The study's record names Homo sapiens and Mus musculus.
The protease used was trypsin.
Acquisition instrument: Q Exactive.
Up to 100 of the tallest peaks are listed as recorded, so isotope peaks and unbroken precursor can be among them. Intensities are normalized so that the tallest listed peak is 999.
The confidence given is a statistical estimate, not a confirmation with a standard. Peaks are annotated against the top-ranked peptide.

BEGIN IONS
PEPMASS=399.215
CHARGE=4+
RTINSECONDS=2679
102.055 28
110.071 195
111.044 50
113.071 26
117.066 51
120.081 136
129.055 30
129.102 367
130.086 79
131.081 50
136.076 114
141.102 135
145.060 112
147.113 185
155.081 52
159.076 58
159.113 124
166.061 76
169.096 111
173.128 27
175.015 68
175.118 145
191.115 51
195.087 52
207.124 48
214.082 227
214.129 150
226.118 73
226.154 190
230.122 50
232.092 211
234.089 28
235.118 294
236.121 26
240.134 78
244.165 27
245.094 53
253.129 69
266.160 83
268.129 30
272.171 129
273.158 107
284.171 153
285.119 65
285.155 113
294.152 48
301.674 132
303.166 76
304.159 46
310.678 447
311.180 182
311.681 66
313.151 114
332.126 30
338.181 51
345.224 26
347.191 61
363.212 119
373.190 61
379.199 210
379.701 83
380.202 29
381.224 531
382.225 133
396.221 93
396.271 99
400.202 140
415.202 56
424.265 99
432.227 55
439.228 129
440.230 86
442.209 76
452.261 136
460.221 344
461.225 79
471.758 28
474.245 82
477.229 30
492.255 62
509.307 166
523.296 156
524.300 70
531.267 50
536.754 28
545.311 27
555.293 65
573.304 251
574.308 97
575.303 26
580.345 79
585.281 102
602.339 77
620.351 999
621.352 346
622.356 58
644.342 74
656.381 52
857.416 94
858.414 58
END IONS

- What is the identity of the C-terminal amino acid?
  It is lysine (K).

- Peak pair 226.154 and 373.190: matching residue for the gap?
  Spacing 147.036 -> methionine (M) with oxidation, residue mass 147.035.

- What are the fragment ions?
  147.113 = y1, 284.171 = y2, 381.224 = y3, 191.115 = y3^2, 452.261 = y4, 523.296 = y5, 620.351 = y6, 310.678 = y6^2, 226.154 = b2, 373.190 = b3, 460.221 = b4, 573.304 = b5, 644.342 = b6, 129.102 = y1-H2O, 130.086 = y1-NH3, 266.160 = y2-H2O, 363.212 = y3-H2O, 396.221 = b4-CH4SO, 442.209 = b4-H2O, 509.307 = b5-CH4SO, 555.293 = b5-H2O, 580.345 = b6-CH4SO, 857.416 = b9-H2O, 432.227 = a4, 545.311 = a5, 117.066 = int(SG-CO), 131.081 = int(AS-CO), 141.102 = int(PA-CO), 145.060 = int(SG), 159.076 = int(AS), 169.096 = int(PA), 207.124 = int(PH-CO), 214.082 = int(SGS-H2O), 232.092 = int(SGS), 235.118 = int(PH), 240.134 = int(PAA), 245.094 = int(PM(+15.99)), 332.126 = int(PM(+15.99)S), 474.245 = int(PAAPH), 110.071 = immonium H, 236.121 = int(PH)+i, 311.180 = y6^2+i, 311.681 = y6^2+2i, 382.225 = y3+i, 461.225 = b4+i, 524.300 = y5+i, 574.308 = b5+i, 621.352 = y6+i, 622.356 = y6+2i, 858.414 = b9-H2O+i

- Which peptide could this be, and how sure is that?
  1) KPM(+15.99)SLASGSVPAAPHK, 99%

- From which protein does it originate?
  Microtubule-associated protein 4 (Map4, P27546, Mus musculus), residues 710 to 725.

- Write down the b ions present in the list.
  b2, b3, b4, b5 and b6.

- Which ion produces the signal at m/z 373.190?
  m/z 373.190, ion b3, the first 3 residues (KPM), charge 1+.

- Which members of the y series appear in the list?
  y1, y2, y3, y4, y5 and y6.